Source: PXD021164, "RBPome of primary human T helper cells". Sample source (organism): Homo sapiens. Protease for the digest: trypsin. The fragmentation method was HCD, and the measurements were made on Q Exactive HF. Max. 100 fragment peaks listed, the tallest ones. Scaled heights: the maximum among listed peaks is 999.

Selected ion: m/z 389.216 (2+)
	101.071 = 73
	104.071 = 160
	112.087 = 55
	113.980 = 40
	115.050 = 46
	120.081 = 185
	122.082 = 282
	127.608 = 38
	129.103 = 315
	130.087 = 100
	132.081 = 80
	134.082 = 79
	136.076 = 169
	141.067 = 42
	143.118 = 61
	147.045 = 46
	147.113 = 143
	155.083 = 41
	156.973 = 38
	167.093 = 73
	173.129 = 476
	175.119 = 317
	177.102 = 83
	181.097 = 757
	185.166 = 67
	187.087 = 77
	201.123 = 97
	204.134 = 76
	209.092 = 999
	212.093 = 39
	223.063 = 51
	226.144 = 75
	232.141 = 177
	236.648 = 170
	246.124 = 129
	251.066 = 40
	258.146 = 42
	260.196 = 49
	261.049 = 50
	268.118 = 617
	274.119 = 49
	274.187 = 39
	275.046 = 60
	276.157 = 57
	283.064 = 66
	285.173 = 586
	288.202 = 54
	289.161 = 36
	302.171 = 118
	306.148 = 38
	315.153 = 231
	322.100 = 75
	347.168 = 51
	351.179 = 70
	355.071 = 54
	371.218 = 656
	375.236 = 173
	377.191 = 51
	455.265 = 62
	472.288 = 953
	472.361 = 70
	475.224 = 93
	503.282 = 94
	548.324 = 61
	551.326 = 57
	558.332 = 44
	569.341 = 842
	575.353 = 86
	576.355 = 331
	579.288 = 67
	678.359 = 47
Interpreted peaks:
- immonium Q, 101.071
- immonium R-NH3, 112.087
- internal SI-CO, 173.129
- y1, 175.119
- a2, 181.097
- internal SI, 201.123
- b2, 209.092
- y4^2, 236.648
- y5^2, 285.173
- y2, 288.202
- b3, 306.148
- y3, 375.236
- y4-NH3, 455.265
- y4, 472.288
- y5-H2O, 551.326
- y5, 569.341
Putative peptide: [Gln->pyro-Glu]-QPPPSIR (almost certain, 98%)
Monoisotopic mass: 776.4181 Da | Share of listed intensity explained: 49% | Bonds covered: 5 of 6 | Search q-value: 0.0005 | From protein: Protein PRRC2C (PRRC2C, Q9Y520) | Residues whose order the peaks leave open: Q1-P2